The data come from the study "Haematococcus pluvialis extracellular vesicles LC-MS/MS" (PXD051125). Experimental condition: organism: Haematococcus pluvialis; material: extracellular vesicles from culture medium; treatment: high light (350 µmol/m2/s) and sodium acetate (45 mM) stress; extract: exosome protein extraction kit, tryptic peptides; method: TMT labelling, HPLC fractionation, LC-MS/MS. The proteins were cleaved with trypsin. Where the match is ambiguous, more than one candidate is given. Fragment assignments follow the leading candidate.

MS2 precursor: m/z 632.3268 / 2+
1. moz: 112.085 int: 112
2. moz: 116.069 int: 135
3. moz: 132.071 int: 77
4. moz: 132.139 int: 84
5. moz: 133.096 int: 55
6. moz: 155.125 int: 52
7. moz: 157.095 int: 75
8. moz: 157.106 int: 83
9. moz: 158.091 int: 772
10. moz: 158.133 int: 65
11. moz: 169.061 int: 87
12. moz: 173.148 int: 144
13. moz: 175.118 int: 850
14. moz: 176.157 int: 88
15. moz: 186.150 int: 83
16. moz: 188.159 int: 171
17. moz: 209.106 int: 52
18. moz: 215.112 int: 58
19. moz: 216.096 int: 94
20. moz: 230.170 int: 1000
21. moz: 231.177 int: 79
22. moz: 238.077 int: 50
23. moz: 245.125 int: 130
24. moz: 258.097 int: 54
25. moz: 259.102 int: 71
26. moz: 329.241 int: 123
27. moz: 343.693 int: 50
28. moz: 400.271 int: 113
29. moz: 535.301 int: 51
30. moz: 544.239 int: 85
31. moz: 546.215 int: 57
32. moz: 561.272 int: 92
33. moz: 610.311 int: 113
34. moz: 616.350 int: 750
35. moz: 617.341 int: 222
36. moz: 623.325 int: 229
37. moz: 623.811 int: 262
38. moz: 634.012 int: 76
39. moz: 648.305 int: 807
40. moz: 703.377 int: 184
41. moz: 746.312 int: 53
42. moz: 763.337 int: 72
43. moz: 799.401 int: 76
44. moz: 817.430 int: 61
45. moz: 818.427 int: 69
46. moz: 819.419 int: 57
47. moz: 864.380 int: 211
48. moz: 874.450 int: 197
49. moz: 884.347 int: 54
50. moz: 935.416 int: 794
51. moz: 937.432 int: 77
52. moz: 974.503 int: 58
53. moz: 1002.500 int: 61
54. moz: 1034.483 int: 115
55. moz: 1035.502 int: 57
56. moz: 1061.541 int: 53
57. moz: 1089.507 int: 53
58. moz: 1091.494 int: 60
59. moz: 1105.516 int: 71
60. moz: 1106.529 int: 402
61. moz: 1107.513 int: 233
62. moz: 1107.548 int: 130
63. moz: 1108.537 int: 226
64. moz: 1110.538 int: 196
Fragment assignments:
175.118	y1
561.272	y5
648.305	y6
763.337	y7
864.380	y8
935.416	y9
329.241	b1
400.271	b2
616.350	b4
703.377	b5
817.430	b6
874.450	b7
1002.500	b8
158.091	y1-NH3
245.125	y2-NH3
544.239	y5-NH3
746.312	y7-NH3
799.401	b6-H2O
974.503	a8
623.325	precursor-H2O 2+
623.811	precursor-NH3 2+
216.096	int(QS)
259.102	int(SNG)
112.085	R-NH3 immonium
230.170	cleaved tag
Best hit: [TMT6plex]-VATDSNGQSR [secure]
Mods: a TMT 6/10/11-plex tag on the N-terminus
Bonds covered: 9 of 9
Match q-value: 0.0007